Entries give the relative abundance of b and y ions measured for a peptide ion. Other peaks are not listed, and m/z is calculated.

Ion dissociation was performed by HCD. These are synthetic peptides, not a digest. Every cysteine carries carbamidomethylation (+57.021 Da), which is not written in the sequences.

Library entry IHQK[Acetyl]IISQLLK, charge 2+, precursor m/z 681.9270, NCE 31
147.113/16 y1
251.150/74 b2
260.197/16 y2
331.703/3 b5^2
373.281/7 y3
379.209/23 b3
388.245/4 b6^2
431.761/2 b7^2
495.790/6 b8^2
501.340/5 y4
549.314/18 b4
552.332/5 b9^2
556.856/5 y9^2
588.372/21 y5
625.385/100 y10^2
662.398/22 b5
701.456/18 y6
775.482/16 b6
814.540/20 y7
862.515/4 b7
984.645/31 y8
990.573/18 b8
1103.657/16 b9
1112.704/64 y9
1216.741/4 b10
1249.763/1 y10

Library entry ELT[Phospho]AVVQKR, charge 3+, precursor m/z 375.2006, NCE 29
175.119/34 y1
216.140/5 y3^2
265.674/45 y4^2
303.214/35 y2
315.208/62 y5^2
350.727/47 y6^2
431.272/80 y3
530.341/100 y4
629.409/40 y5
700.446/27 y6

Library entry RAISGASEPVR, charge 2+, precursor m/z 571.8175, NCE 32
175.119/64 y1
228.146/4 b2
341.230/4 b3
371.240/71 y3
435.227/4 b9^2
485.283/3 b5
556.320/6 b6
643.352/7 b7
715.373/9 y7
772.395/100 b8
802.405/14 y8
869.448/5 b9
915.489/14 y9
968.516/31 b10
986.527/26 y10

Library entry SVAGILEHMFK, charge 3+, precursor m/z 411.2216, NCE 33
147.113/37 y1
187.108/68 b2
294.181/35 y2
402.707/22 y6^2
425.222/32 y3
459.249/14 y7^2
487.760/11 y8^2
523.279/11 y9^2
562.281/53 y4
691.323/63 y5
804.407/100 y6
917.491/8 y7
974.513/9 y8

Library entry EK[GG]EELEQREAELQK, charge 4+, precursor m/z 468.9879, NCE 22
147.113/3 y1
186.598/1 b2^2
275.171/1 y2
315.640/2 b4^2
334.517/1 y8^3
372.188/4 b2
377.532/3 y9^3
388.255/7 y3
415.226/8 y10^3
436.703/1 b6^2
437.243/5 y7^2
501.272/50 y8^2
517.298/5 y4
565.794/100 y9^2
581.967/3 y13^3
588.335/2 y5
622.336/41 y10^2
630.273/8 b4
678.823/2 b10^2
686.857/9 y11^2
743.357/6 b5
751.378/7 y12^2

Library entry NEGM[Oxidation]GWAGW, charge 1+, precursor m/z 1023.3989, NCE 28
205.097/10 y1
244.093/19 b2
262.119/13 y2
301.114/44 b3
333.156/20 y3
448.150/72 b4
505.171/34 b5
576.257/20 y5
691.250/69 b6
723.292/10 y6
762.288/100 b7
780.313/42 y7
819.309/40 b8
909.356/6 y8

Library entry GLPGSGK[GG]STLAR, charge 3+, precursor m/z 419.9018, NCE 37
171.113/17 b2
175.119/45 y1
246.156/35 y2
325.187/4 b4
359.240/41 y3
395.233/4 y6^2
423.743/5 y7^2
450.233/3 b9^2
460.288/44 y4
467.259/7 y8^2
544.296/16 y10^2
547.320/100 y5
789.458/10 y6
846.479/17 y7
933.511/32 y8
990.533/59 y9

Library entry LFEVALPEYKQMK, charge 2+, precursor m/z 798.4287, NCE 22
147.113/6 y1
261.160/12 b2
278.153/5 y2
390.202/27 b3
489.271/11 b4
560.308/24 b5
603.831/5 y10^2
668.352/22 y11^2
673.392/29 b6
697.370/5 y5
741.887/10 y12^2
923.466/100 y7
1036.550/25 y8
1107.587/29 y9
1206.655/10 y10
1335.698/6 y11

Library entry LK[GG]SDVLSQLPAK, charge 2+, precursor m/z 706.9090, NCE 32
147.113/15 y1
218.150/8 y2
315.203/99 y3
356.229/20 b2
428.287/20 y4
443.261/9 b3
556.345/6 y5
558.288/3 b4
643.377/28 y6
650.367/20 y11^2
657.357/14 b5
756.461/27 y7
770.441/8 b6
855.530/14 y8
857.473/4 b7
970.557/20 y9
985.531/11 b8
1057.589/100 y10
1098.615/6 b9
1299.727/3 y11

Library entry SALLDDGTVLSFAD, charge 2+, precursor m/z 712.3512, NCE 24
134.045/22 y1
159.076/8 b2
205.082/100 y2
272.160/54 b3
352.150/36 y3
385.245/26 b4
439.182/38 y4
500.271/14 b5
552.266/37 y5
615.298/8 b6
651.335/10 y6
773.368/17 b8
809.404/7 y8
872.436/33 b9
985.520/25 b10
1072.552/22 b11

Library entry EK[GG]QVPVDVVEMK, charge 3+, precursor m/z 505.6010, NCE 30
147.113/17 y1
250.627/2 b3^2
278.153/30 y2
300.161/4 b4^2
303.170/2 y5^2
348.687/16 b5^2
372.188/12 b2
407.196/13 y3
455.735/2 b7^2
458.744/33 y8^2
500.246/30 b3
505.269/13 b8^2
506.264/57 y4
599.315/50 b4
605.333/23 y5
696.367/7 b5
720.360/100 y6
819.428/25 y7
910.463/5 b7
916.481/33 y8

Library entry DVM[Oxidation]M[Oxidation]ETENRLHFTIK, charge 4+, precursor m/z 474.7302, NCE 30
147.113/33 y1
215.103/18 b2
254.660/5 y4^2
260.197/12 y2
343.538/5 y8^3
361.245/8 y3
362.138/5 b3
420.235/6 y10^3
463.249/6 y11^3
508.313/9 y4
512.261/24 y12^3
514.804/15 y8^2
561.273/100 y13^3
579.325/12 y9^2
594.296/6 y14^3
629.849/33 y10^2
694.370/36 y11^2
767.888/11 y12^2

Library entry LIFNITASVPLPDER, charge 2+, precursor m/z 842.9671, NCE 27
175.119/3 y1
227.175/16 b2
304.162/17 y2
374.244/5 b3
488.287/22 b4
516.241/21 y4
601.371/14 b5
629.325/2 y5
702.419/4 b6
726.378/100 y6
729.883/1 y13^2
773.456/4 b7
825.446/19 y7
860.488/2 b8
912.479/39 y8
959.556/2 b9
983.516/28 y9
1084.563/81 y10
1197.647/12 y11
1311.690/11 y12
1458.759/9 y13

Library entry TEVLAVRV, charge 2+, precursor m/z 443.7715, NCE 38
231.098/80 b2
274.187/11 y2
330.166/6 b3
373.256/11 y3
444.293/48 y4
557.377/100 y5
656.445/62 y6
785.488/7 y7